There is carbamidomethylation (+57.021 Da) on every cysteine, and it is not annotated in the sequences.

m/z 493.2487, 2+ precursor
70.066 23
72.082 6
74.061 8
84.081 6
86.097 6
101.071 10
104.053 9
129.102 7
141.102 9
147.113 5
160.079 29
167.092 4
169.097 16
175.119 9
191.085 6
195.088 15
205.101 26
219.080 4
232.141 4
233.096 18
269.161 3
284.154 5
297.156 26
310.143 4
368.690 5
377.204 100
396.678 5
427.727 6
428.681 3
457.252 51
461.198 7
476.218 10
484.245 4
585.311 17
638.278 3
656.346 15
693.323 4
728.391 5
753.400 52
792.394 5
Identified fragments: 175.119 is y1 +R, 232.141 is y2 +G, 457.252 is y4 +PQ, 585.311 is y5 +Q, 656.346 is y6 +A, 753.400 is y7 +P, 377.204 is y7^2, 427.727 is y8^2 +T, 233.096 is b2 +MT, 368.690 is y7-NH3^2, 205.101 is a2, 484.245 is parent-H2O^2, 141.102 is internal-PA-CO, 169.097 is internal-PA, 297.156 is internal-PAQ, 70.066 is immonium P, 74.061 is immonium T, 101.071 is immonium Q, 104.053 is immonium M
Candidates, best first:
1) MTPAQPQGR (confidence 99%)
Modified residues: none
Share of listed intensity explained: 74%
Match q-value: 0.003
Neutral mass: 984.483 Da
Termini: one end was not made by the enzyme
Order not shown by the fragments: P6-Q7

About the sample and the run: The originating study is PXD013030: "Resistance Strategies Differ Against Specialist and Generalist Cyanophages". Experimental condition: organism: Synechococcus; treatment: cyanophage infection. The digesting enzyme was trypsin. Mass spectrometer Q Exactive, fragmentation HCD.